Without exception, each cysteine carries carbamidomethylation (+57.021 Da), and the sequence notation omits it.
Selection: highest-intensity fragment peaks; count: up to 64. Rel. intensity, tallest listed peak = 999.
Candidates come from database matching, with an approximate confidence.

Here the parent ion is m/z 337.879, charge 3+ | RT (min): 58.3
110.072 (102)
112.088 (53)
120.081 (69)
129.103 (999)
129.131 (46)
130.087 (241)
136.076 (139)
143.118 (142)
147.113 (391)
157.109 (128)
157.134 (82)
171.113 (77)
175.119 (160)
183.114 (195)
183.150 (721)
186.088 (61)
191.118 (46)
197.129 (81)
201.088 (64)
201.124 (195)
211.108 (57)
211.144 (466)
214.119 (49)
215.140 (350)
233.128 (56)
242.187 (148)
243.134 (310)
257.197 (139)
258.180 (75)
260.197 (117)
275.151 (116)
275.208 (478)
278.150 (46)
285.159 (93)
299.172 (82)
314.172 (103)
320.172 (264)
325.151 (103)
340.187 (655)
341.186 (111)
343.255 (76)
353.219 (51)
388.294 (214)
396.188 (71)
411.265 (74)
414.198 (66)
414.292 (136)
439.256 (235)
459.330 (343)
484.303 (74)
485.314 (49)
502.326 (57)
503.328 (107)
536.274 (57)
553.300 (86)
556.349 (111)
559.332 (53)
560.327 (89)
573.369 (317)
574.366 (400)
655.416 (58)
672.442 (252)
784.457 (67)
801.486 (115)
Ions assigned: 147.11 y1, 275.21 y2, 388.29 y3, 459.33 y4, 573.37 y5, 672.44 y6, 801.49 y7, 211.14 b2, 340.19 b3, 439.26 b4, 553.30 b5, 129.10 y1-H2O, 130.09 y1-NH3, 257.20 y2-H2O, 258.18 y2-NH3, 556.35 y5-NH3, 655.42 y6-NH3, 784.46 y7-NH3, 536.27 b5-NH3, 183.15 a2, 411.27 a4, 186.09 NA internal, 214.12 VN internal, 215.14 LE-CO internal, 242.19 IK internal, 243.13 LE internal, 285.16 VNA internal, 299.17 NAI internal, 414.20 EVNA internal
Plausible peptides:
1. PLEVNAIKK	0.99
Modified residues: none
Elemental formula: C46H82N12O13
Protein match: U4/U6.U5 tri-snRNP-associated protein 1 (SART1, O43290)
Species: Homo sapiens
Neutral mass: 1010.615 Da
Residues whose order the peaks leave open: P1-L2

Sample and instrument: The material is from Homo sapiens. The proteins had been digested by trypsin. Ion dissociation was performed by HCD.